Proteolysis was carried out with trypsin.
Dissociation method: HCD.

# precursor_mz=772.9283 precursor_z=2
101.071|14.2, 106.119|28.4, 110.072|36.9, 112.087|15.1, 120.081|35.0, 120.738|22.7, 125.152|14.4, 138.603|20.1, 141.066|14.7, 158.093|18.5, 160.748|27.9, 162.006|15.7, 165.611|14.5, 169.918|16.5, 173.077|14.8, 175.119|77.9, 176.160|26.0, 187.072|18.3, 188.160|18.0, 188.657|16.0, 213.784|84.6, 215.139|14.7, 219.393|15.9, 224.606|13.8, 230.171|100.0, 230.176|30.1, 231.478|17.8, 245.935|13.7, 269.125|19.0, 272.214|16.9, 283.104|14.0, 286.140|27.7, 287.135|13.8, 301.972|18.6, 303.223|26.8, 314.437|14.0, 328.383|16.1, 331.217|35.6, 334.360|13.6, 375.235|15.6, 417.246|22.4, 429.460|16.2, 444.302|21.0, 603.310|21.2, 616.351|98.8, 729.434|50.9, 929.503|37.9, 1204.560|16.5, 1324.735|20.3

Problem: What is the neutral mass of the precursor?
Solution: 1543.842 Da, which is the difference m/z − 1.00728 multiplied by 2.

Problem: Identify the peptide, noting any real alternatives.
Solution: (+229.16)-TIGDLVNGEIER - 0.99

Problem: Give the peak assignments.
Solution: R-NH3 immonium = 112.087; y1-NH3 = 158.093; y1 = 175.119; whole tag = 230.171; internal-IGD = 286.140; y2-NH3 = 287.135; a1 = 303.223; b1 = 331.217; y3 = 417.246; b2 = 444.302; y5 = 603.310; b4 = 616.351; b5 = 729.434; y8 = 929.503

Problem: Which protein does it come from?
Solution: Histone-lysine N-methyltransferase, H3 lysine-79 specific (gpp, Q8INR6), residues 1372 to 1383.

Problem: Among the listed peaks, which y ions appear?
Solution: y1, y3, y5 and y8.